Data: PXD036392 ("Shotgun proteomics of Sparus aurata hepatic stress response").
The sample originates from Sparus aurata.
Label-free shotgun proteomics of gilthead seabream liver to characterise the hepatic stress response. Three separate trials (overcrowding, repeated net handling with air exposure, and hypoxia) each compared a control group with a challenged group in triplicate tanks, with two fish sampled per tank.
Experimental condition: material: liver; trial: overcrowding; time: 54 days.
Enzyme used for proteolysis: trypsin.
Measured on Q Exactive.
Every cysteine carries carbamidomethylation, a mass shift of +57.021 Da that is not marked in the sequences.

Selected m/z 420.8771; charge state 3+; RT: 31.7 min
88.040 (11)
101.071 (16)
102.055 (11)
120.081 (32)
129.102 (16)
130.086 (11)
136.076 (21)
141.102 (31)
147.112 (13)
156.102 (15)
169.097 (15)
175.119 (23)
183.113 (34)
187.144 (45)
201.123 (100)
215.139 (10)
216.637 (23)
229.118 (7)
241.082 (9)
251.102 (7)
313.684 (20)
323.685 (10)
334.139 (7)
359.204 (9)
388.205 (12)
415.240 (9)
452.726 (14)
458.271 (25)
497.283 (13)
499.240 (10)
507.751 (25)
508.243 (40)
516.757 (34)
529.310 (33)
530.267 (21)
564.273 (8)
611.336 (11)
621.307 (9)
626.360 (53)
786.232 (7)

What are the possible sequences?
* DIQEEVDRTR 99%

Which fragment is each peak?
ion	m/z
a2	201.123
y8-NH3(2+)	508.243
y8(2+)	516.757
y8-H2O(2+)	507.751
y3(2+)	216.637
y1	175.119
y4-NH3	530.267
imm(Q)	101.071
y7(2+)	452.726
y6(2+)	388.205
a1	88.040
imm(E)	102.055
y5(2+)	323.685
y3-NH3	415.240
b2	229.118

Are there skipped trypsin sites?
The count is 1, after R8.

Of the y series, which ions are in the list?
y1, y3, y5, y6, y7 and y8.

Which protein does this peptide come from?
Leucine-rich repeat-containing protein 59 (lrrc59, A0A671X8Q0), residues 149 to 158.

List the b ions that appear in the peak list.
b2.